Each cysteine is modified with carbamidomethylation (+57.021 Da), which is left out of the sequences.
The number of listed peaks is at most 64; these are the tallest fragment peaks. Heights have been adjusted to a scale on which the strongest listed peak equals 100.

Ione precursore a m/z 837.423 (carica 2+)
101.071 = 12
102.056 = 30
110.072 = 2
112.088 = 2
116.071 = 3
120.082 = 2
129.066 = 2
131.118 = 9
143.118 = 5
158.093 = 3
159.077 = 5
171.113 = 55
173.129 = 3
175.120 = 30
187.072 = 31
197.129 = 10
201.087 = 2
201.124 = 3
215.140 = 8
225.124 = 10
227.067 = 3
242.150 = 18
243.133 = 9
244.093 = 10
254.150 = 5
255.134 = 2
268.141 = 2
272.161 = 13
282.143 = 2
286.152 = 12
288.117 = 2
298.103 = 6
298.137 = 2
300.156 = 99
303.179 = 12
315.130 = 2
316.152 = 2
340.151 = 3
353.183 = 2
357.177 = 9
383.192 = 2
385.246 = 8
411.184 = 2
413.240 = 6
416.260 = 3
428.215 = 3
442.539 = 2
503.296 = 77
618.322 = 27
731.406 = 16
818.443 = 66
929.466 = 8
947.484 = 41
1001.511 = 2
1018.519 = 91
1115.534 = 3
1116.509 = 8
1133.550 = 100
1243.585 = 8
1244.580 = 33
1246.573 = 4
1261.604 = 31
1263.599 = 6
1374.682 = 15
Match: LGELQDAESLDSIQR - 99%
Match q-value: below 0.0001
Protein match: HEAT repeat domain-containing protein (FUT82_07410, A0A0B7GYE4)
Protein positions: 92-106
Precursor neutral mass: 1672.831 Da
Peak identities: 175.120 (y1), 303.179 (y2), 416.260 (y3), 503.296 (y4), 618.322 (y5), 731.406 (y6), 818.443 (y7), 947.484 (y8), 1018.519 (y9), 1133.550 (y10), 1261.604 (y11), 1374.682 (y12), 171.113 (b2), 300.156 (b3), 413.240 (b4), 158.093 (y1-NH3), 286.152 (y2-NH3), 929.466 (y8-H2O), 1115.534 (y10-H2O), 1243.585 (y11-H2O), 1244.580 (y11-NH3), 282.143 (b3-H2O), 143.118 (a2), 272.161 (a3), 385.246 (a4), 159.077 (int. GE-CO), 173.129 (int. SL-CO), 187.072 (int. GE), 201.087 (int. AE), 201.124 (int. SL), 215.140 (int. EL-CO), 225.124 (int. EL-H2O), 242.150 (int. LQ), 243.133 (int. EL), 244.093 (int. QD), 315.130 (int. QDA), 316.152 (int. SLD), 357.177 (int. LQD), 428.215 (int. GELQ), 101.071 (immonium Q), 102.056 (immonium E), 112.088 (immonium R-NH3)

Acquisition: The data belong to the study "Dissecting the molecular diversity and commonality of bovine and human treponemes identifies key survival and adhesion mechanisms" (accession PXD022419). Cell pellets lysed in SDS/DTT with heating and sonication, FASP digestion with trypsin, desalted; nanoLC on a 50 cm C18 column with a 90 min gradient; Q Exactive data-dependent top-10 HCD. Sample details: material: cell pellet. Enzyme: trypsin. Acquisition was done on Q Exactive.